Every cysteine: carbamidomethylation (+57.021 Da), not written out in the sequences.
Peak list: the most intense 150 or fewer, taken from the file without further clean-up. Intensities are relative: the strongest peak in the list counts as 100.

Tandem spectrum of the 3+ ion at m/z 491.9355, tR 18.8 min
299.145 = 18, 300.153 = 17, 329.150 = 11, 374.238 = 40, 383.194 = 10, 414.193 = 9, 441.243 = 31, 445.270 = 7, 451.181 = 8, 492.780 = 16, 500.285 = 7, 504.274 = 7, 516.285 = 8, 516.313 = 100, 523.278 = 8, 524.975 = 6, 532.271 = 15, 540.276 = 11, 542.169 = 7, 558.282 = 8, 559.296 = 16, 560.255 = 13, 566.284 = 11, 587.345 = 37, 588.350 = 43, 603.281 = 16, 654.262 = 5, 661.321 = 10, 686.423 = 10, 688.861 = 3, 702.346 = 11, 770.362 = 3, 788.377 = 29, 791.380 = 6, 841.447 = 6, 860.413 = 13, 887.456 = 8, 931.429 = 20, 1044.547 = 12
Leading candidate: VSDKQTEVAAANIK, 90%
Explained intensity: 46% | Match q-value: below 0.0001 | Precursor neutral mass: 1472.785 Da | Order not shown by the fragments: V1-K4, T6-E7, N12-K14
Fragment annotation:
300.153,int(EVA)
374.238,y3
445.270,y4
516.313,y5
540.276,b5-H2O
558.282,b5
587.345,y6
686.423,y7
770.362,b7-H2O
788.377,b7
887.456,b8
1044.547,y10

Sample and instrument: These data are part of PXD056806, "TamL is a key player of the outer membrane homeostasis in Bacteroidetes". Species sampled: Flavobacterium johnsoniae. The proteins were cleaved with trypsin. Measured on timsTOF Pro.